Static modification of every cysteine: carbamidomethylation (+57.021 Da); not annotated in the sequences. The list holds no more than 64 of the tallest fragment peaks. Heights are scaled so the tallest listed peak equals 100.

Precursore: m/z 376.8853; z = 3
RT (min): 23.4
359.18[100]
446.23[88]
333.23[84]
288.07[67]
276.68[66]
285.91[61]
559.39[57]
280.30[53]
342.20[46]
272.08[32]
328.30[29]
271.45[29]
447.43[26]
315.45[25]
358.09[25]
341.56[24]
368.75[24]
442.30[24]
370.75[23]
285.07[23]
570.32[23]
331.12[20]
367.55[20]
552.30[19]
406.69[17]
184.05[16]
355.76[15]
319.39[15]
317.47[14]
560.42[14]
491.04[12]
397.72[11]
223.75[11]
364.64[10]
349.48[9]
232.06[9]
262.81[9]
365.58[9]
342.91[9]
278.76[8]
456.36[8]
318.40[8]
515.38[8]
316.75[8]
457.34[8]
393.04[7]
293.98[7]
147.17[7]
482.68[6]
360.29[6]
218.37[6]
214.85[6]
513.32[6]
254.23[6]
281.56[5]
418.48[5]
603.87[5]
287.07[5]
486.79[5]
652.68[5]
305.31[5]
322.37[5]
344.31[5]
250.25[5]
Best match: GRLDGALEVAK, 99%
Modified residues: none
Molecular formula: C48H85N15O16
Calculated monoisotopic mass: 1127.6299 Da
Precursor error: +3.7 ppm
Matched intensity: 43%
Protein: Retrotransposon hot spot (RHS) protein, putative (3B10.235, Q584M5)
Organism: Trypanosoma brucei
Observed mass: 1127.634 Da
Stretches of unproven order: G1-D4
Assigned peaks:
446.23 y4
333.23 b7-H2O 2+
276.68 b6-H2O 2+
285.91 b6 2+
559.39 y5
280.30 y5 2+
342.20 b7 2+
442.30 b4
570.32 b6
406.69 b8 2+
560.42 y5 iso1
456.36 b9 2+
147.17 y1
218.37 y2
344.31 y7 2+
250.25 b5 2+

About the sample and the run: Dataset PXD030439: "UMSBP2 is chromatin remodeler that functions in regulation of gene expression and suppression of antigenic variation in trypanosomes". The biological source of the sample is Trypanosoma brucei. The digestion used trypsin. These are CID spectra acquired on LTQ Orbitrap. Fragment masses are of low resolution, good to about 0.5 m/z.